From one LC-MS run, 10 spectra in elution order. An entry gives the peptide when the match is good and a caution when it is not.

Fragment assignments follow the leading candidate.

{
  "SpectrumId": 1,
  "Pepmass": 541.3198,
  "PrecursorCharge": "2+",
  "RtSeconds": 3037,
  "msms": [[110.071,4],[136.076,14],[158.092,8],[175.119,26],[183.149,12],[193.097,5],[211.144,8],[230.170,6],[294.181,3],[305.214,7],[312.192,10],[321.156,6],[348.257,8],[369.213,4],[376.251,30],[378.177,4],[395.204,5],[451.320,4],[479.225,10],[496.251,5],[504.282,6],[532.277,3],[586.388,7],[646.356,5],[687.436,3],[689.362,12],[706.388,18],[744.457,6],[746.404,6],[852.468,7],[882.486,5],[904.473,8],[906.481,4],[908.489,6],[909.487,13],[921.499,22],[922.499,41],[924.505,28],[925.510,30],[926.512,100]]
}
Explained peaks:
ion	m/z
b1	376.251
y1	175.119
y6	706.388
immonium Y	136.076
y6-NH3	689.362
y4-NH3	479.225
int(PIT)	312.192
a1	348.257
y1-NH3	158.092
b3	586.388
intact tag	305.214
y2-NH3	321.156
b5	744.457
y4	496.251
y3	395.204
y3-NH3	378.177
int(PITG)	369.213
b4	687.436
int(PIT-H2O)	294.181
int(PITGY)	532.277
Suggested sequence: (tmtpro)-APITGYR
Assignment confidence: 0.98

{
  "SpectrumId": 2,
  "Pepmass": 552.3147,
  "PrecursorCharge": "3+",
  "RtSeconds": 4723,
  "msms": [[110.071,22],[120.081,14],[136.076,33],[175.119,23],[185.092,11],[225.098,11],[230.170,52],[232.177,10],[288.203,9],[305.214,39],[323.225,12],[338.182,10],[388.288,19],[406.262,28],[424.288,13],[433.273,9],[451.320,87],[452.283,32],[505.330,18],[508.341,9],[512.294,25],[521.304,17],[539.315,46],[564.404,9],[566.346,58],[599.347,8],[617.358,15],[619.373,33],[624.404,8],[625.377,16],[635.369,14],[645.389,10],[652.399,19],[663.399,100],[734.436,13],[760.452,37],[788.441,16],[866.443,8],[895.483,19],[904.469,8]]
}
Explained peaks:
ion	m/z
y3	663.399
y1	451.320
y2	566.346
b2	539.315
intact tag	305.214
y4	760.452
b1	452.283
b5	895.483
b3	652.399
b2-H2O	521.304
immonium F	120.081
a1	424.288
y3-H2O	645.389
a3	624.404
Suggested sequence: (tmtpro)-FSLQDPPN(deam)K(tmtpro)
Assignment confidence: 0.99

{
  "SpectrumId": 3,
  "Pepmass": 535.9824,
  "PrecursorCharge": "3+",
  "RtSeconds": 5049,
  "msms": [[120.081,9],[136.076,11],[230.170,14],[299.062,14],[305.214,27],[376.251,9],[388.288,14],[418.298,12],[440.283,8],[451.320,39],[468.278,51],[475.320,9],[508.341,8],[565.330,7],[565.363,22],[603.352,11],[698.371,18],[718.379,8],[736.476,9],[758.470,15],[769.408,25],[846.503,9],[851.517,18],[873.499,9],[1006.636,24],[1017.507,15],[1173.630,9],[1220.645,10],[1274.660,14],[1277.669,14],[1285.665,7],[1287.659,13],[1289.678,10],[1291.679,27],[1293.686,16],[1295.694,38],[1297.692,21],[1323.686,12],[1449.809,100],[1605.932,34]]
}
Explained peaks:
ion	m/z
y1	451.320
p	1605.932
intact tag	305.214
b1	418.298
y5	873.499
y4	736.476
Suggested sequence: (tmtpro)-ILSDDTALK(tmtpro) plus a sodium ion in place of a proton (+21.982 Da), site not determined
Assignment confidence: 0.40

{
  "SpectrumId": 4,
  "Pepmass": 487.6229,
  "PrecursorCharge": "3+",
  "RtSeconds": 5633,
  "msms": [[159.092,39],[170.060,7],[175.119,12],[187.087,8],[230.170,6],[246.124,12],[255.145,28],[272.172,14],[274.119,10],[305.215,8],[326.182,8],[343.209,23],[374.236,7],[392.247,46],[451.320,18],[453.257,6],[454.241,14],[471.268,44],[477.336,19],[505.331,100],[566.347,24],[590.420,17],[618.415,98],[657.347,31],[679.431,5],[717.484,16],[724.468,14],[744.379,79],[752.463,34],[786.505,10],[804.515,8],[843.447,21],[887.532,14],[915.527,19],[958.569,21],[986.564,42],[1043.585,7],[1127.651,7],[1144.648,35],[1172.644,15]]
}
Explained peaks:
ion	m/z
b2	505.331
b3	618.415
y6	744.379
b1	392.247
y4	471.268
immonium W	159.092
y5	657.347
y2-NH3	255.145
y3	343.209
y7	843.447
a2	477.336
a3	590.420
b4	717.484
y2	272.172
y4-NH3	454.241
y1	175.119
int(SW-CO)	246.124
int(SW)	274.119
b5-H2O	786.505
intact tag	305.215
b5	804.515
y3-NH3	326.182
y4-H2O	453.257
Suggested sequence: (tmtpro)-SLLVSWQAPR
Assignment confidence: 0.99

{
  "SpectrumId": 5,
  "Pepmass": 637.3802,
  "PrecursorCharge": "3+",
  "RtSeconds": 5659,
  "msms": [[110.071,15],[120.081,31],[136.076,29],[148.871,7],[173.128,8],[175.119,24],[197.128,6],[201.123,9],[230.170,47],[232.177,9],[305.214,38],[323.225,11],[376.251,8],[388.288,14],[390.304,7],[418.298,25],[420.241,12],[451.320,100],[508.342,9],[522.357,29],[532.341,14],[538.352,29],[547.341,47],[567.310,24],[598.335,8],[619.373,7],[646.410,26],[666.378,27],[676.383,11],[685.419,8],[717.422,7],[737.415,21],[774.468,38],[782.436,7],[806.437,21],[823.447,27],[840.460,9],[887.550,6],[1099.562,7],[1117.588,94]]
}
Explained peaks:
ion	m/z
y1	451.320
b2	547.341
intact tag	305.214
b4	774.468
y2	538.352
b3	646.410
b1	418.298
y10-H2O++	737.415
a1	390.304
b5	887.550
Suggested sequence: (tmtpro)-LEVQLQDLQSK(tmtpro) at M+1
Assignment confidence: 0.99

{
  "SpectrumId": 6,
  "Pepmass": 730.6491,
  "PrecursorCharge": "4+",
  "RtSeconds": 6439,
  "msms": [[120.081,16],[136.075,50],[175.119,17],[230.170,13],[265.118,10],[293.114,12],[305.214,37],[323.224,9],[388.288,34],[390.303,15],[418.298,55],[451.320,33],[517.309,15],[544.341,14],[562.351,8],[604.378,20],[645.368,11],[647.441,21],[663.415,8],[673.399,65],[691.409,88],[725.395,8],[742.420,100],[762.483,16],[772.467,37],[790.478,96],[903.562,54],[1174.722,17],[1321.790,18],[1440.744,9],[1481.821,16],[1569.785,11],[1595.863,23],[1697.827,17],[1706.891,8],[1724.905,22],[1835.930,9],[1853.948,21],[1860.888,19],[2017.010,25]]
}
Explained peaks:
ion	m/z
y6	742.420
b4	790.478
b3	691.409
b3-H2O	673.399
b1	418.298
b5	903.562
immonium Y	136.075
b4-H2O	772.467
intact tag	305.214
y13	2017.010
y10	1595.863
y11	1724.905
y12	1853.948
b2	604.378
y8	1321.790
y7	1174.722
y1	175.119
immonium F	120.081
y9	1481.821
a4	762.483
a1	390.303
y4	517.309
int(YE)	293.114
y5	645.368
int(YE-CO)	265.118
y12-H2O	1835.930
y11-H2O	1706.891
y6-NH3	725.395
a3	663.415
Suggested sequence: (tmtpro)-IWSVIYEENC(cam)FK(tmtpro)PQTIQR
Assignment confidence: 0.99

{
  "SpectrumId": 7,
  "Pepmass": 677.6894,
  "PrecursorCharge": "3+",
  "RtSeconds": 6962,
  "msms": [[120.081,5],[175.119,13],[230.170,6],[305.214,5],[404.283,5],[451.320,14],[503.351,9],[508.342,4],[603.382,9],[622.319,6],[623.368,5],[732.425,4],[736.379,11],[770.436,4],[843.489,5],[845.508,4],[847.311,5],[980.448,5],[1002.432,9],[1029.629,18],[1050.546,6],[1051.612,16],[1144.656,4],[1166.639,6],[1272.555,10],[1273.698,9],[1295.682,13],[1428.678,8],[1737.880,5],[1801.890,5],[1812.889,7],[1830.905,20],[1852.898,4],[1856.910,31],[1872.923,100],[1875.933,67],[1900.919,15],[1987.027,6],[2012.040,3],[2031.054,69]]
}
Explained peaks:
ion	m/z
p	2031.054
y9	1029.629
y1	175.119
y11	1295.682
b5	736.379
b7	1002.432
y5	603.382
b11	1428.678
y10	1166.639
intact tag	305.214
b14-H2O	1737.880
y7	845.508
y6	732.425
Suggested sequence: (tmtpro)-GTGTDEDALIEILTTR, carrying a sodium ion in place of a proton (+21.982 Da) at an undetermined site
Assignment confidence: 0.40

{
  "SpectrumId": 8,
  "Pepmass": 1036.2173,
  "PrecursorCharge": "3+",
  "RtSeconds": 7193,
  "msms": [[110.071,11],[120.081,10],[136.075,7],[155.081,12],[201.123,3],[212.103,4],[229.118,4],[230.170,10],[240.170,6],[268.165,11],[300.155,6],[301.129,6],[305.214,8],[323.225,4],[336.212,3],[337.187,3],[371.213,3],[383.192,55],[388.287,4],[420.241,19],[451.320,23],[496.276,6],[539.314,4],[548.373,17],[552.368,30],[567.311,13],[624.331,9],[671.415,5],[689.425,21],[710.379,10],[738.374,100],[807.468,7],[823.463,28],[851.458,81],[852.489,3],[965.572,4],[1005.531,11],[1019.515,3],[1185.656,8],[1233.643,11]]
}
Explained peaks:
ion	m/z
b4	738.374
b5	851.458
int(PGID)	383.192
y2	552.368
a5	823.463
y1	451.320
y3	689.425
b1	420.241
b2	567.311
int(PG)	155.081
b7	1005.531
int(IPG)	268.165
b9	1233.643
immonium H	110.071
immonium F	120.081
a4	710.379
b3	624.331
intact tag	305.214
y7	1185.656
immonium Y	136.075
int(DLA)	300.155
int(PGIDL)	496.276
int(YH)	301.129
y3-H2O	671.415
int(ID)	229.118
y5	965.572
a2	539.314
y3-H2O++	336.212
int(ID-CO)	201.123
y4	852.489
Suggested sequence: (tmtpro)-DFGNIPGIDLAFIEN(deam)GYIYHTK(tmtpro)
Assignment confidence: 0.90

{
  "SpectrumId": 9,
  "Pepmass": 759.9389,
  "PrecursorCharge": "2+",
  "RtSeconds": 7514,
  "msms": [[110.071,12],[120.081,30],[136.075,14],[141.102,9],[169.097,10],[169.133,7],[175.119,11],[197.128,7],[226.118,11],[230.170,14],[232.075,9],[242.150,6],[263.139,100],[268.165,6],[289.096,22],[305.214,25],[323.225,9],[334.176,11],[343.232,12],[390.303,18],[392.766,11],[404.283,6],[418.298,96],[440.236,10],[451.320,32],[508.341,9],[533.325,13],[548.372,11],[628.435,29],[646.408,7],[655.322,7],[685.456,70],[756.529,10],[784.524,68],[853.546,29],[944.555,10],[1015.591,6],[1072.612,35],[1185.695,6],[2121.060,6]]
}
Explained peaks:
ion	m/z
y2	263.139
b1	418.298
b4	685.456
b5	784.524
b8	1072.612
immonium F	120.081
b3	628.435
intact tag	305.214
int(C(cam)AG)	289.096
a1	390.303
y3	334.176
int(AP)	169.097
b6	944.555
a5	756.529
int(AP-CO)	141.102
int(C(cam)A)	232.075
int(PLG)	268.165
b9	1185.695
int(AGI)	242.150
b7	1015.591
Suggested sequence: (tmtpro)-LPLGVC(cam)AGIAPF
Assignment confidence: 0.99

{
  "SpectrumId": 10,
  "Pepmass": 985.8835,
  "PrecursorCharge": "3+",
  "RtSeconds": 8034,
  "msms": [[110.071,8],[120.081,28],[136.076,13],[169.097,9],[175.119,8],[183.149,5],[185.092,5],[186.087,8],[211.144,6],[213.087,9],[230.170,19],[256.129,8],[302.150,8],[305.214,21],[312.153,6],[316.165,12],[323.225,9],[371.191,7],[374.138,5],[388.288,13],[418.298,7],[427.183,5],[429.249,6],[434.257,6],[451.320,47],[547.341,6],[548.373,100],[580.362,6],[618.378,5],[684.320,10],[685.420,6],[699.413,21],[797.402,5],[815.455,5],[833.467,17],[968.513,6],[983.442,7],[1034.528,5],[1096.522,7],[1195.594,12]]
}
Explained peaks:
ion	m/z
y2	548.373
y1	451.320
immonium F	120.081
intact tag	305.214
int(PAF)	316.165
b11	1195.594
int(PSELEQ)	684.320
int(PA)	169.097
int(SPA)	256.129
b2	186.087
b9	983.442
int(LEQ)	371.191
b10	1096.522
int(PAFI)	429.249
int(LP)	211.144
int(PS)	185.092
int(LP-CO)	183.149
Suggested sequence: NANPSELEQIVLSPAFILAAESLPK(tmtpro)
Assignment confidence: 0.85

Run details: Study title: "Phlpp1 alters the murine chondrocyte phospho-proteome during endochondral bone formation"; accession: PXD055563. Biological source: Mus musculus. Conditions of this sample: material: chondrocytes; extract: total protein (unenriched); fraction: 07. Protein cleavage by trypsin. The measurements were made on Orbitrap Fusion Lumos.